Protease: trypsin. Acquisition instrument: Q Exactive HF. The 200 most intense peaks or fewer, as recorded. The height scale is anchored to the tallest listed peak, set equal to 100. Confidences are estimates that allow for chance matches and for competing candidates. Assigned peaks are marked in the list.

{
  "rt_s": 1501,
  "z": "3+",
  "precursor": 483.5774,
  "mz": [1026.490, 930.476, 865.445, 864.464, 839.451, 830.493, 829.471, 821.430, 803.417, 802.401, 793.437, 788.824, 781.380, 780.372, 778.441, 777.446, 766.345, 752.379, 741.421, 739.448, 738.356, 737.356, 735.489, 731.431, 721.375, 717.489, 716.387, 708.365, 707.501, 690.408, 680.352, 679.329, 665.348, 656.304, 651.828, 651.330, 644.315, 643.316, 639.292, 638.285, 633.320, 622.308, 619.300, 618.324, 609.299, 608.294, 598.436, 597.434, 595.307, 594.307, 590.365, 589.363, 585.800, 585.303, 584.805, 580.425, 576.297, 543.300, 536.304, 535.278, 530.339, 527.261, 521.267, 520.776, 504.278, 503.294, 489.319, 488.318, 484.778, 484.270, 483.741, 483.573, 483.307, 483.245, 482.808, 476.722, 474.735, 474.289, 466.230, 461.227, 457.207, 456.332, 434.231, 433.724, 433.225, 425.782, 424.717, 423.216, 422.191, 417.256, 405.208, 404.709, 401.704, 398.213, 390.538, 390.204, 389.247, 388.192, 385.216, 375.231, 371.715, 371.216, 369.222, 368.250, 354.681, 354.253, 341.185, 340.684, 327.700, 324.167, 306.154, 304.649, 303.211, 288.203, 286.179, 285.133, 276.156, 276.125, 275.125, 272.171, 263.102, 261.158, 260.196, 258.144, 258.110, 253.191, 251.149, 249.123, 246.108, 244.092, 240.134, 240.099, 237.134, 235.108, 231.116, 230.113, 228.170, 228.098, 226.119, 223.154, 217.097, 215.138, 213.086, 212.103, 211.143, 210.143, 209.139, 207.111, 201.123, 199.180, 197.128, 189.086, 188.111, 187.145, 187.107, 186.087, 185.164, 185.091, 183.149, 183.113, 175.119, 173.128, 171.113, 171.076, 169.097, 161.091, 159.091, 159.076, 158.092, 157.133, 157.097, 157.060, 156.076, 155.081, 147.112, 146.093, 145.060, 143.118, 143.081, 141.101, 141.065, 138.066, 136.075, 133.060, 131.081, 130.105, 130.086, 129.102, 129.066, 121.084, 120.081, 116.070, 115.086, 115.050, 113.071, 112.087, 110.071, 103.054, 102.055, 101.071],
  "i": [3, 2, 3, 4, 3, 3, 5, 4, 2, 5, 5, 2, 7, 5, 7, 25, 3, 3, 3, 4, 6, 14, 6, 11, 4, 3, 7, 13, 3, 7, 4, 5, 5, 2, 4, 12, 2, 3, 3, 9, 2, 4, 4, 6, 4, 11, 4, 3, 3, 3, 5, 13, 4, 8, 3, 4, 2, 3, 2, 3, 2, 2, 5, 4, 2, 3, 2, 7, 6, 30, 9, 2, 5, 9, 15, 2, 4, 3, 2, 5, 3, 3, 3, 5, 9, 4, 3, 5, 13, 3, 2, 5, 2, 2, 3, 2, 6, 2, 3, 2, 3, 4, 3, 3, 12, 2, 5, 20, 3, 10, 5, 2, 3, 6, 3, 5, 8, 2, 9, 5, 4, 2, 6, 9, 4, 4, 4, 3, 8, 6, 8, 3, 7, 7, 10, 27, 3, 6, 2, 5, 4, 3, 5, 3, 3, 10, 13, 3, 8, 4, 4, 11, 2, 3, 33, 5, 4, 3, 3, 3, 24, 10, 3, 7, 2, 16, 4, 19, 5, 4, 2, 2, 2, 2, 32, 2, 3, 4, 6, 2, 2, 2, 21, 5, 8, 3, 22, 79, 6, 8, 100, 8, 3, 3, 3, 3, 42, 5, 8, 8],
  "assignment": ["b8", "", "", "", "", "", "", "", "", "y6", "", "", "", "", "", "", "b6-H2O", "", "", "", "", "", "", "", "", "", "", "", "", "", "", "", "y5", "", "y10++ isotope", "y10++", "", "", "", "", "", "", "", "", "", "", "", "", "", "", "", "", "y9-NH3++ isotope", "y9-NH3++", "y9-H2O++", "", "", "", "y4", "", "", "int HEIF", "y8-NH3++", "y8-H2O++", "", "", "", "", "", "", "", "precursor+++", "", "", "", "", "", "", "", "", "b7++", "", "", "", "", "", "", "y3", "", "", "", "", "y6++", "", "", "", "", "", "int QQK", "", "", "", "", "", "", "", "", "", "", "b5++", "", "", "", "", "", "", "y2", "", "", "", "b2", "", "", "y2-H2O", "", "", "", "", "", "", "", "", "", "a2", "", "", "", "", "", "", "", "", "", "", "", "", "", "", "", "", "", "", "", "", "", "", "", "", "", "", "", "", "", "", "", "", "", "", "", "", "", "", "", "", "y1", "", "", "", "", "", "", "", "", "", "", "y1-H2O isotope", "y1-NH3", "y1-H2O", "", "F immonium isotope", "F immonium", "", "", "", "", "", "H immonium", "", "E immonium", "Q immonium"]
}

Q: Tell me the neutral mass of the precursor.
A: 1447.710 Da = 3 × (m/z − 1.00728).

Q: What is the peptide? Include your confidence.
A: FDQQKHEIFEK
Match confidence: 0.99

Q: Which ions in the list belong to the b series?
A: b2, b5, b7 and b8.